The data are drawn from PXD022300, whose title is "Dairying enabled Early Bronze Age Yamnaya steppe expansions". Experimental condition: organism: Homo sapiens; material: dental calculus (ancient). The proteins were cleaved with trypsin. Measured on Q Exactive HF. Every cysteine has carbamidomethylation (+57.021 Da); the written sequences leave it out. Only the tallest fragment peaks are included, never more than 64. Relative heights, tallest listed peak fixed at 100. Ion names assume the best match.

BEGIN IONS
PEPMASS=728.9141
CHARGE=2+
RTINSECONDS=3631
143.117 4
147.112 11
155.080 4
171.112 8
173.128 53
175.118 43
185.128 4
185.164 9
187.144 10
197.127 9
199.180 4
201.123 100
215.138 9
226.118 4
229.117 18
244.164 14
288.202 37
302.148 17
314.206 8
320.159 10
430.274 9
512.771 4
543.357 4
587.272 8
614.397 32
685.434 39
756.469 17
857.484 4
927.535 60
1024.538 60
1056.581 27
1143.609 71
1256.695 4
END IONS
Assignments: 175.118 = y1+ +R | 288.202 = y2+ +L | 430.274 = y4+ +AA | 543.357 = y5+ +L | 614.397 = y6+ +A | 685.434 = y7+ +A | 756.469 = y8+ +A | 927.535 = y10+ +GN | 1056.581 = y11+ +E | 1143.609 = y12+ +S | 1256.695 = y13+ +L | 201.123 = b2+ +SL | 314.206 = b3+ +L | 173.128 = a2+ | 185.128 = internal-AL
Call: SLLSEGNAAALAALR
Match confidence: 99%
Mods: none
Molecular formula: C62H109N19O21
Monoisotopic mass: 1455.8045 Da
Share of listed intensity explained: 71%
Cleavages seen: 11 of 14
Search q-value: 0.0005
Precursor neutral mass: 1455.814 Da